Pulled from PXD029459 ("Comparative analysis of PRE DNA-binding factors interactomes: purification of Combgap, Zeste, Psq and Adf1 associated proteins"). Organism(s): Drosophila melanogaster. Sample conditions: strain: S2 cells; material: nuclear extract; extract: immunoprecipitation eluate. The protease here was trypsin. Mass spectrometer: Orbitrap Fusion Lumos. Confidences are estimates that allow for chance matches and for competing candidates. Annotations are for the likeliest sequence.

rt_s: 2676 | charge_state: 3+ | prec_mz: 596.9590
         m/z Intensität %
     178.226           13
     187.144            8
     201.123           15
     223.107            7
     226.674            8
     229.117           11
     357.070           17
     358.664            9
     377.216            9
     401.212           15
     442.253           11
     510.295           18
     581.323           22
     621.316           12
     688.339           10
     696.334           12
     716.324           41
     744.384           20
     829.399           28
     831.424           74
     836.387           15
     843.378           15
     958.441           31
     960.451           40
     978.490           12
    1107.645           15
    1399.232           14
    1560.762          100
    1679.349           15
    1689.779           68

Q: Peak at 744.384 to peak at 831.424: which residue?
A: Gap: 87.040 | Match: serine (S) | Residue mass: 87.032

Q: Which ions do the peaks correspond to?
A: y(4)+ (510.295); y(5)+ +A (581.323); y(6)+ +Y (744.384); y(7)+ +S (831.424); y(8)+ +E (960.451); y(13)+ (1560.762); y(14)+ +E (1689.779); b(2)+ +VE (229.117); b(6)+ (716.324); b(6)++ (358.664); b(7)+ +L (829.399); b(8)+ +E (958.441); y(14)-H2O++ (836.387); a(2)+ (201.123)

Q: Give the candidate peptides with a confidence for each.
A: VESRN[Deamidated]ELESYAYSLK (95%)

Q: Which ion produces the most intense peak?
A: Peak at m/z 1560.762, assigned y(13)+: the last 13 residues (SRNELESYAYSLK), charge 1+.

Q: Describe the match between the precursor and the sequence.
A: The calculated value is m/z 596.9599, and the resulting error is -1.4 ppm.